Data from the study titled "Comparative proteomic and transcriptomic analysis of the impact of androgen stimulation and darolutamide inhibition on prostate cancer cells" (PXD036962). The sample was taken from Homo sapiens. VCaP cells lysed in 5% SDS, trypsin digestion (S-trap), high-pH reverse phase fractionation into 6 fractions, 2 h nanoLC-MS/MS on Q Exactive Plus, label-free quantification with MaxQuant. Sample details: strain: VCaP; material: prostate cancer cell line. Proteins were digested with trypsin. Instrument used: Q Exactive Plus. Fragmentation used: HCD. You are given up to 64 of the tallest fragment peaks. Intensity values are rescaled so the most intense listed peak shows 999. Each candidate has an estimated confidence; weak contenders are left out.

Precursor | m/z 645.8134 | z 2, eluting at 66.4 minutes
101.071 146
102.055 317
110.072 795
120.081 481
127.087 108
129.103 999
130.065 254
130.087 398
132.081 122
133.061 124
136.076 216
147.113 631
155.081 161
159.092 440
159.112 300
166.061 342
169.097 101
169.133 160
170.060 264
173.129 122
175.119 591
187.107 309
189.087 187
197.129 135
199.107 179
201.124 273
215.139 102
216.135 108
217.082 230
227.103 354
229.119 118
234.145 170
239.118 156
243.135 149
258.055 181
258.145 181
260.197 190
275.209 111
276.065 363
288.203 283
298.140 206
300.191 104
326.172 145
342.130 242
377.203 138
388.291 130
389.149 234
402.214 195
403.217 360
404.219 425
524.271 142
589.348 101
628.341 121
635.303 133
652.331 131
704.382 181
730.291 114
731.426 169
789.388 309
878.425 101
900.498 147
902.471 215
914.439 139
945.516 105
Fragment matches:
| m/z | ion |
|---|---|
| 147.113 | y1+ |
| 377.203 | y3+ |
| 524.271 | y4+ |
| 652.331 | y5+ |
| 789.388 | y6+ |
| 902.471 | y7+ |
| 276.065 | b2+ |
| 389.149 | b3+ |
| 129.103 | y1-H2O+ |
| 130.087 | y1-NH3+ |
| 258.145 | y2-H2O+ |
| 635.303 | y5-NH3+ |
| 258.055 | b2-H2O+ |
| 101.071 | imm. Q |
| 102.055 | imm. E |
| 110.072 | imm. H |
| 120.081 | imm. F |
Peptide call: [+27.9949]-SC[+57.0215]LLHQFTEK 85% or S[+27.9949]C[+57.0215]LLHQFTEK 5%
These differ only in where the modification sits.
Mods: formylation on the N-terminus and carbamidomethylation on C2 | Bond coverage: 7 of 9 | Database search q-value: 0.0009 | Organism: Homo sapiens | Measured neutral mass: 1289.612 Da | Order taken from the database: S1-C2, T8-E9